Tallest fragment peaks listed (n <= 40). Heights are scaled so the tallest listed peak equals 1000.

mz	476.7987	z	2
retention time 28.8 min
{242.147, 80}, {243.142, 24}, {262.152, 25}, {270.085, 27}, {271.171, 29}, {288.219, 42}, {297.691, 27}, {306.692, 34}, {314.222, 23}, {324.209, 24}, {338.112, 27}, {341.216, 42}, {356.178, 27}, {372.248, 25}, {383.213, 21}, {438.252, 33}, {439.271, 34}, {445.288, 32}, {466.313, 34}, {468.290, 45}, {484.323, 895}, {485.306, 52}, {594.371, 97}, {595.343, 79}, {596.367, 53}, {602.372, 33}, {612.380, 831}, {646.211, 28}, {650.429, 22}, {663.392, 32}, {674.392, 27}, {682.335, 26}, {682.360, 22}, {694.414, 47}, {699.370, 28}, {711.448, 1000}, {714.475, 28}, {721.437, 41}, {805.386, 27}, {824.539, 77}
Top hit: GAIVQPVLR [very high]
Mods: none | Mass error: -3.9 ppm | Intensity explained: 75% | Backbone bonds with an ion: 4 of 8 | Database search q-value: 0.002 | Species: Caulobacter vibrioides | Observed mass: 951.583 Da | Residues whose order the peaks leave open: G1-A2, P6-R9
Assigned peaks:
b3 242.147
y5 2+ 306.692
b4 341.216
y4-H2O 466.313
p-NH3 2+ 468.290
y4 484.323
y5 612.380
y6-NH3 694.414
y6 711.448
y7 824.539

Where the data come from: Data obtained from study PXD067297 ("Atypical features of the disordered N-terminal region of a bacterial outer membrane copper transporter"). Organism of origin: Caulobacter vibrioides NA1000. Conditions of this sample: strain: NA1000; medium: PYE. Digestion was done with trypsin. Data were collected on timsTOF Pro.